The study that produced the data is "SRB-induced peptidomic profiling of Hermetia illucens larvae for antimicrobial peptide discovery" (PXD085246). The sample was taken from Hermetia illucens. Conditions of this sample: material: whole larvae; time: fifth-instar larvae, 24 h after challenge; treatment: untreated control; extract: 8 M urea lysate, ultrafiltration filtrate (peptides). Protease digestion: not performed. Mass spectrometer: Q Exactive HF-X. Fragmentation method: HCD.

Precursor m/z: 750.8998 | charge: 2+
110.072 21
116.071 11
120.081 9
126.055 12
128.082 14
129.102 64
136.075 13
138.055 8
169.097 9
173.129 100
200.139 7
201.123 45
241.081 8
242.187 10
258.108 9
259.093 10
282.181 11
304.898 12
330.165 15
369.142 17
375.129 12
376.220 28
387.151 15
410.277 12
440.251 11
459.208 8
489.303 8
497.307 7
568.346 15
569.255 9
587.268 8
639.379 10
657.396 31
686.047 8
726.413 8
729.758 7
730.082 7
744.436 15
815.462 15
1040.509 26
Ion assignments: 376.220 (y4), 489.303 (y5), 657.396 (y7), 815.462 (y9), 201.123 (b2), 330.165 (b3), 459.208 (b4), 587.268 (b5), 639.379 (y7-H2O), 726.413 (y8-H2O), 569.255 (b5-H2O), 173.129 (a2), 169.097 (int(PA)), 200.139 (int(KA)), 241.081 (int(EE-H2O)), 242.187 (int(LK)), 258.108 (int(EQ)), 259.093 (int(EE)), 282.181 (int(PAL)), 369.142 (int(EEQ-H2O)), 387.151 (int(EEQ)), 410.277 (int(PALK)), 568.346 (int(PALKAS))
Sequence: TVEEQVASPALKASA
Probability correct: 99%
Molecular formula: C64H109N17O24
Error: +1.3 ppm
Explained intensity: 61%
Protein match: Cuticle protein 6 (HERILL_LOCUS6001, A0A7R8ULE0)
Position in protein: 346-360